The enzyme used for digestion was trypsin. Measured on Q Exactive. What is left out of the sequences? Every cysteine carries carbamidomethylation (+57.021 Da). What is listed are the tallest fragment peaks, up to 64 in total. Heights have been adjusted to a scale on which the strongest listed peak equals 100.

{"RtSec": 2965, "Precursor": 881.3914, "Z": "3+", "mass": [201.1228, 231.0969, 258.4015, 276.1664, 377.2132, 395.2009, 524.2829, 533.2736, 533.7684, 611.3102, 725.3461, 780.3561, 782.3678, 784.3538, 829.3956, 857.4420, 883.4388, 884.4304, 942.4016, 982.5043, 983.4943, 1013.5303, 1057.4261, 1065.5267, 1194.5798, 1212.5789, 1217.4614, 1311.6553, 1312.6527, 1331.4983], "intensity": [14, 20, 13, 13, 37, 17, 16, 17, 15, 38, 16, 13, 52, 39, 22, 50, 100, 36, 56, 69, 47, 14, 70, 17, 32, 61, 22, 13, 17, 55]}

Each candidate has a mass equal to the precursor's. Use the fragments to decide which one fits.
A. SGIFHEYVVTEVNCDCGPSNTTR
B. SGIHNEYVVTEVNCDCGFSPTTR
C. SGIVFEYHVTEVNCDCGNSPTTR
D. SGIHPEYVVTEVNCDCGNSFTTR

SGIHPEYVVTEVNCDCGNSFTTR (D).

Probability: 99%
Fragment ions:
201.1228 internal VT
231.0969 internal TE
276.1664 y2
377.2132 y3
395.2009 b4
524.2829 y4
533.2736 b10-H2O²⁺
611.3102 y5
725.3461 y6
782.3678 y7
784.3538 b7
883.4388 b8
942.4016 y8
982.5043 b9
1057.4261 y9
1065.5267 b10-H2O
1194.5798 b11-H2O
1212.5789 b11
1217.4614 y10
1311.6553 b12
1312.6527 b12 13C
1331.4983 y11